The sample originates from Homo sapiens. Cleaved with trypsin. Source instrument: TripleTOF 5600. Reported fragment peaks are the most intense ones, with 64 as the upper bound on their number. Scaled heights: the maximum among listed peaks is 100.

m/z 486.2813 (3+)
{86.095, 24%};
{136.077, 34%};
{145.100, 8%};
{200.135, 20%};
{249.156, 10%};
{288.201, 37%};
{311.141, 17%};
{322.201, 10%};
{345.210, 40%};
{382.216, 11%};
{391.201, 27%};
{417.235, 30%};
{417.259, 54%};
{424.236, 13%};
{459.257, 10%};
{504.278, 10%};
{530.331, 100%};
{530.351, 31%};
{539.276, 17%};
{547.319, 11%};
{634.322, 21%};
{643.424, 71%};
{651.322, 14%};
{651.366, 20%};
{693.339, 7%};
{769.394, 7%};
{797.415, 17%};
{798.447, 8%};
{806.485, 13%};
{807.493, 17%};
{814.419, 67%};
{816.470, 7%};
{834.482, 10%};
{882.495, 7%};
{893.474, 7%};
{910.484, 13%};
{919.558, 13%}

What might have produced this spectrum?
NLYFLYLIELR (99%)

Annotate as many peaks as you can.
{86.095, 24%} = imm L/I;
{136.077, 34%} = imm Y;
{145.100, 8%} = unassigned;
{200.135, 20%} = unassigned;
{249.156, 10%} = unassigned;
{288.201, 37%} = y(2);
{311.141, 17%} = internal-YF;
{322.201, 10%} = unassigned;
{345.210, 40%} = unassigned;
{382.216, 11%} = unassigned;
{391.201, 27%} = b(3);
{417.235, 30%} = unassigned;
{417.259, 54%} = unassigned;
{424.236, 13%} = unassigned;
{459.257, 10%} = unassigned;
{504.278, 10%} = unassigned;
{530.331, 100%} = y(4);
{530.351, 31%} = unassigned;
{539.276, 17%} = unassigned;
{547.319, 11%} = unassigned;
{634.322, 21%} = b(5)-NH3;
{643.424, 71%} = y(5);
{651.322, 14%} = unassigned;
{651.366, 20%} = b(5);
{693.339, 7%} = unassigned;
{769.394, 7%} = unassigned;
{797.415, 17%} = unassigned;
{798.447, 8%} = unassigned;
{806.485, 13%} = y(6);
{807.493, 17%} = unassigned;
{814.419, 67%} = b(6);
{816.470, 7%} = unassigned;
{834.482, 10%} = unassigned;
{882.495, 7%} = unassigned;
{893.474, 7%} = unassigned;
{910.484, 13%} = b(7)-NH3;
{919.558, 13%} = y(7)

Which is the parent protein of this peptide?
ERO1-like protein alpha (ERO1A, Q96HE7), residues 303 to 313; number of other genes with the same peptide: 1.

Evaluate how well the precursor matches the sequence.
That is an error of +6.5 ppm, since the calculated m/z is 486.2781.